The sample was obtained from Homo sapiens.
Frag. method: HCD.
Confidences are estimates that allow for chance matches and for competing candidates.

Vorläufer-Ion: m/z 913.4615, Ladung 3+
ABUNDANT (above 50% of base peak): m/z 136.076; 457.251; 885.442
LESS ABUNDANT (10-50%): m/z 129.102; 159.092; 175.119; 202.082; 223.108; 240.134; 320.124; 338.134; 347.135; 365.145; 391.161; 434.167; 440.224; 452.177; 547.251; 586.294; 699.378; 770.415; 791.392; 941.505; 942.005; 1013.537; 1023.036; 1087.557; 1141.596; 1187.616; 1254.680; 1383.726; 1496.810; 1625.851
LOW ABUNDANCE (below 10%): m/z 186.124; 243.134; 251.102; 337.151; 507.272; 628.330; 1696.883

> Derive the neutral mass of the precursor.
2737.363 Da, calculated as (m/z − 1.00728) × 3.

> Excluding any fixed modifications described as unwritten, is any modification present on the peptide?
Yes - carbamylation on the N-terminus.

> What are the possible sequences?
[+43.0058]-ASYSLEYGKAELEIQKDALEPGQR
Probability: 0.99

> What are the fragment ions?
y(1) 175.119; y(4) 457.251; y(5) 586.294; y(6) 699.378; y(7) 770.415; y(8) 885.442; y(9) 1013.537; y(9)^2 507.272; y(10) 1141.596; y(11) 1254.680; y(12) 1383.726; y(13) 1496.810; y(14) 1625.851; y(15) 1696.883; y(17)^2 941.505; y(18)^2 1023.036; y(19)^2 1087.557; y(21)^2 1187.616; b(2) 202.082; b(3) 365.145; b(4) 452.177; y(4)-17 440.224; b(3)-18 347.135; b(4)-18 434.167; b(5)-18 547.251; a(3) 337.151; internal-GK 186.124; internal-SY-28 223.108; internal-LE 243.134; internal-SY 251.102; internal-SYS-18 320.124; internal-SYS 338.134; immonium Y 136.076; y(17)^2 isotope 942.005

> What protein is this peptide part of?
Adenine phosphoribosyltransferase (APRT, P07741), residues 99 to 122.